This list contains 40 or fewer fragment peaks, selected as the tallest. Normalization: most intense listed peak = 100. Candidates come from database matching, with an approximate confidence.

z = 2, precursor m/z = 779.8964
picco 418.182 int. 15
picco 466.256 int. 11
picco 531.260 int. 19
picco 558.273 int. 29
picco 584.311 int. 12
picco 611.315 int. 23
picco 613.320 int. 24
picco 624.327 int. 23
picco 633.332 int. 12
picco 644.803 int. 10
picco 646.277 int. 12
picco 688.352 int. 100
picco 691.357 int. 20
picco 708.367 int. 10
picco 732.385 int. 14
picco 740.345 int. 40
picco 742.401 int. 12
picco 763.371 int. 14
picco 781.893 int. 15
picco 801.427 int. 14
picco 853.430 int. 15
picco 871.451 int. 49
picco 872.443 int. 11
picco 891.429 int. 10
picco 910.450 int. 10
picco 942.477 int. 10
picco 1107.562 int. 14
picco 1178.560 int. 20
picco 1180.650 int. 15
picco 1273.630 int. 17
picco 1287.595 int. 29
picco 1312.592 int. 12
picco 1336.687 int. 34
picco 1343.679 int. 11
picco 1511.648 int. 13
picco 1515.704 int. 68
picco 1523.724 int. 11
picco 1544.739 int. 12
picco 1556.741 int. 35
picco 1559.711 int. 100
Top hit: SVELEEALPLTTAEG [toss-up, 60%]
Matched peaks:
558.273,b5
613.320,PLTTAE internal
688.352,y7
740.345,b7-H2O
801.427,y8
853.430,b8-H2O
871.451,b8
1336.687,b13-H2O

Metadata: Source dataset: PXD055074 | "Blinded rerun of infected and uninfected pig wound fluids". Biological source: Sus scrofa domesticus. The sample: material: wound fluid from dressing; time: 24 hours post infection (day 1); extract: endogenous peptides (30 kDa filtrate). Protein cleavage by trypsin. Acquisition instrument: timsTOF HT.